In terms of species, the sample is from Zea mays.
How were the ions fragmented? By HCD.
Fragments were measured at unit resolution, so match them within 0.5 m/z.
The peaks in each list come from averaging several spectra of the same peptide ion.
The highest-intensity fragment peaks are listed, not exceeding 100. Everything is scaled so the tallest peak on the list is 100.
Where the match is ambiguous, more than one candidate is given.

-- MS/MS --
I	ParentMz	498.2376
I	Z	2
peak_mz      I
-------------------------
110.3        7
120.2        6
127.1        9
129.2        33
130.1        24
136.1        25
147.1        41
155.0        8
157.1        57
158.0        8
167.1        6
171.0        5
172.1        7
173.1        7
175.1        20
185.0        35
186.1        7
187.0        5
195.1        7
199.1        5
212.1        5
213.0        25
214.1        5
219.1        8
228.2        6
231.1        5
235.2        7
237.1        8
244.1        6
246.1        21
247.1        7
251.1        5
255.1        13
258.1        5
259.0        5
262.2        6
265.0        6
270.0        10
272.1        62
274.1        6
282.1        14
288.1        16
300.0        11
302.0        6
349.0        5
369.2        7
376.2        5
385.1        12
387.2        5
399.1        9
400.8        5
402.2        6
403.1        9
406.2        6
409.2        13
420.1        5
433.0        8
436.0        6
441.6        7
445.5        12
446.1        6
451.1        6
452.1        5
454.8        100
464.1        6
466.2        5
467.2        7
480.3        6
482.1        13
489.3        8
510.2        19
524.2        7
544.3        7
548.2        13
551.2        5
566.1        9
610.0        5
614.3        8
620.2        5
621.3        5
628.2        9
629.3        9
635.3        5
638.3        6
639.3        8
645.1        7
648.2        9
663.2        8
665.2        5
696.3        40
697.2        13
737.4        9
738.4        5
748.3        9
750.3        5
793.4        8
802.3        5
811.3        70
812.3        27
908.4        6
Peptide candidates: {"SPDGETYVK": "99%"}
Molecular formula: C43H66N10O17
Theoretical neutral mass: 994.4607 Da
Bonds covered: 8 of 8
Protein match: Zeta-carotene desaturase, chloroplastic/chromoplastic (ZDS1, Q9ZTP4)
Protein positions: 315-323
Order not shown by the fragments: none
Assigned peaks: y1 147.1 | y2 246.1 | y3 409.2 | y4 510.2 | y5 639.3 | y6 696.3 | y7 811.3 | y8 908.4 | y8++ 454.8 | b2 185.0 | b3 300.0 | b7 750.3 | y1-H2O 129.2 | y2-H2O 228.2 | y5-H2O 621.3 | b2-H2O 167.1 | b3-H2O 282.1 | a2 157.1 | a3 272.1 | p-H2O++ 489.3 | immonium Y 136.1 | y6 M+1 697.2 | y7 M+1 812.3